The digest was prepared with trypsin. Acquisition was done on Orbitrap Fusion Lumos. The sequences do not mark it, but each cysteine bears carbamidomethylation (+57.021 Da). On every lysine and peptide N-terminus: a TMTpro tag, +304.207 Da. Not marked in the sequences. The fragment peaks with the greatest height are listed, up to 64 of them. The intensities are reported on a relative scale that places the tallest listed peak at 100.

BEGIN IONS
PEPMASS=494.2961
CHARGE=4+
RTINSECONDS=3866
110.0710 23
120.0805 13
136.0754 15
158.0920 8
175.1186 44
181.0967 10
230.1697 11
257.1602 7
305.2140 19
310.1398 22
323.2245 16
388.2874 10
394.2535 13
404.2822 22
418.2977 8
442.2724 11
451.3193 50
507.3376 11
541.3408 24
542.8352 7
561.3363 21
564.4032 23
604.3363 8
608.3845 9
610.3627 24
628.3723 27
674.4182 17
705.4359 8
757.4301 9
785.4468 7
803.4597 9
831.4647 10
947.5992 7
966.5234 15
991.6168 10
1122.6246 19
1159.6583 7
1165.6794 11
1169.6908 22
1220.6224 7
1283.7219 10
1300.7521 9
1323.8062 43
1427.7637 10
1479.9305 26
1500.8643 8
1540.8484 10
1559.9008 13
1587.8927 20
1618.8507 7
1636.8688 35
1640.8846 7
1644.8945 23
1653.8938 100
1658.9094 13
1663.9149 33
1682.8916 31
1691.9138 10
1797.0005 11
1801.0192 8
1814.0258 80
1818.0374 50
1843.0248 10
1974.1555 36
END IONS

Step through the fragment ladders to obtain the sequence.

Neutral precursor mass: 1973.155 Da, from m/z 494.2961 at charge 4+.

y ions in order from the C-terminus, measured from water plus a proton (19.018):
y1 175.1186: +156.1008 = R
y 561.3363: +386.2177 = a gap, not read here
y 674.4182: +113.0819 = L/I
y 803.4597: +129.0415 = E
y 966.5234: +163.0637 = Y
y 1122.6246: +156.1012 = R
Delta (MH+ - last y): 851.54 = a mass that would fit D + K(+304.21), after taking off the terminal +304.21

Stepping through the b ions from the N-terminus, beginning from a proton (1.007):
b 1300.7521: +1299.7448 = a gap, not read here
b 1500.8643: +200.1122 = a mass that would fit L/I + S, or T + V
b 1587.8927: +87.0284 = S
The whole peptide (MH+ - H2O) lies 368.26 above the last b ion, matching a gap, not read here

b 1500.8643 plus y 561.3363 differs from the neutral mass plus two protons by 87.03 = S
b 1587.8927 plus y 175.1186 differs from the neutral mass plus two protons by 212.16 = a mass that would fit L/I + V

Partial sequence: [gap 851.54]RYELSS[gap 212.16]R. Each L may be isoleucine.

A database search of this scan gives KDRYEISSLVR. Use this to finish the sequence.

(+304.21)-K(+304.21)D accounts for the 851.54 gap (calc. 851.536).
LV accounts for the 212.16 gap (calc. 212.152).
The whole peptide comes to 1973.156 Da, against 1973.155 measured.

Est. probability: 0.99
Marked peaks:
mz,ion
175.1186,y1
1974.1555,prec
561.3363,y5
1587.8927,b8
1122.6246,y9
305.2140,whole tag
674.4182,y6
966.5234,y8
136.0754,imm. Y
1559.9008,a8
991.6168,b3-NH3
1283.7219,b5-NH3
803.4597,y7
1300.7521,b5
1500.8643,b7
158.0920,y1-NH3
785.4468,y7-H2O
257.1602,y2-NH3
1220.6224,y10-NH3